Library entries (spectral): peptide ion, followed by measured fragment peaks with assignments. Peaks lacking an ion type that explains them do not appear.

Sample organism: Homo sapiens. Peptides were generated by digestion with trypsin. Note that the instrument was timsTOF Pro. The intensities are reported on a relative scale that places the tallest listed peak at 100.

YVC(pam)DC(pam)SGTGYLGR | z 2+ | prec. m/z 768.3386
232.144 3 y2
235.146 9 a2
263.139 4 b2
290.082 4 int(C(pam)D)
345.222 6 y3
437.189 5 b3
464.129 5 int(C(pam)DC(pam))
492.738 2 y9(2+)
508.291 3 y4
565.308 12 y5
666.356 6 y6
686.801 3 y12(2+)
723.380 31 y7
810.411 28 y8
971.357 3 b8
984.459 24 y9
1099.483 33 y10
1273.530 100 y11
Estimated confidence: almost certain, 99%